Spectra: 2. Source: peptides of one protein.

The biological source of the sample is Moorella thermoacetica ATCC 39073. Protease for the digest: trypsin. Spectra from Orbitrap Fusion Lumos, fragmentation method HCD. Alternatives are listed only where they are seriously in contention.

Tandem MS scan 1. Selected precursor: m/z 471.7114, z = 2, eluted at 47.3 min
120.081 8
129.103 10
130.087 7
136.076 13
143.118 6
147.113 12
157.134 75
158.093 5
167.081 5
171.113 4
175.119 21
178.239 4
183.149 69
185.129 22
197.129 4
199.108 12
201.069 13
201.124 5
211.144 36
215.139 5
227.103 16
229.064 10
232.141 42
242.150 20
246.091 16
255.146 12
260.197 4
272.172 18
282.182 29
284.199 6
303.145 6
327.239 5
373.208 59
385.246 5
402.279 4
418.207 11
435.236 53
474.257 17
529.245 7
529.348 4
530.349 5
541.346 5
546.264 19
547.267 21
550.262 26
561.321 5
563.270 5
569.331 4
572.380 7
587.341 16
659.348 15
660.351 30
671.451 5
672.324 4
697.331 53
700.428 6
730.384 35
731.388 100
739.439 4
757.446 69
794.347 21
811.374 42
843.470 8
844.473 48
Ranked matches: {"MNFDYPR": 0.99}
Assigned peaks:
| m/z | ion |
|---|---|
| 120.081 | imm(F) |
| 136.076 | imm(Y) |
| 158.093 | y1-NH3 |
| 175.119 | y1 |
| 229.064 | b2-NH3 |
| 246.091 | b2 |
| 255.146 | y2-NH3 |
| 272.172 | y2 |
| 418.207 | y3-NH3 |
| 435.236 | y3 |
| 550.262 | y4 |
| 697.331 | y5 |
| 794.347 | y6-NH3 |
| 811.374 | y6 |

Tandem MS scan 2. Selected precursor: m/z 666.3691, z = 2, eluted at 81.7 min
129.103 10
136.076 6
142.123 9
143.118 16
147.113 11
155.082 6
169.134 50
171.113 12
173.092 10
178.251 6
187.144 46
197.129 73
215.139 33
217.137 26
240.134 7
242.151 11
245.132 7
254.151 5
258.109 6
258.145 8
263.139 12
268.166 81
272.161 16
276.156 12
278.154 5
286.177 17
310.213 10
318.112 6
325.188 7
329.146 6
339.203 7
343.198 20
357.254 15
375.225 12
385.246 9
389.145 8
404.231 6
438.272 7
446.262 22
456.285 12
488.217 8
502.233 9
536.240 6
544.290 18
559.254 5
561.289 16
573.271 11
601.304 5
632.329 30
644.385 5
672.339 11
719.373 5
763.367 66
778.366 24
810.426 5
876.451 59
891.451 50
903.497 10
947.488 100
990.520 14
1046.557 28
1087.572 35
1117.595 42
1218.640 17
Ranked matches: {"ITAVAIMADAVEK": 0.99}
Assigned peaks:
| m/z | ion |
|---|---|
| 129.103 | y1-H2O |
| 143.118 | int. AV-CO |
| 147.113 | y1 |
| 155.082 | int. TA-H2O |
| 171.113 | int. AV |
| 173.092 | int. TA |
| 187.144 | a2 |
| 197.129 | b2-H2O |
| 215.139 | b2 |
| 242.151 | int. AVA |
| 254.151 | int. TAV-H2O |
| 258.109 | int. ADA |
| 258.145 | y2-H2O |
| 268.166 | b3-H2O |
| 272.161 | int. TAV |
| 276.156 | y2 |
| 286.177 | b3 |
| 318.112 | int. MAD |
| 343.198 | int. TAVA |
| 375.225 | y3 |
| 385.246 | b4 |
| 438.272 | b5-H2O |
| 446.262 | y4 |
| 456.285 | b5 |
| 561.289 | y5 |
| 632.329 | y6 |
| 763.367 | y7 |
| 876.451 | y8 |
| 947.488 | y9 |
| 1046.557 | y10 |
| 1117.595 | y11 |
| 1218.640 | y12 |
Likely co-fragmented peptide: IMPVILEEEMK, 2+, precursor 666.35. Ions: b2 245.132, y2 278.154, y4 536.240, y6 778.366, y7 891.451, y8 990.520, y9 1087.572

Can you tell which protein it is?
DUF4352 domain-containing protein (Moth_0486, Q2RL73).

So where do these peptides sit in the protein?
ITAVAIMADAVEK (129-141), MNFDYPR (214-220).

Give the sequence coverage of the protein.
Of the 271 residues in the protein, the peptides cover 20, or 7%.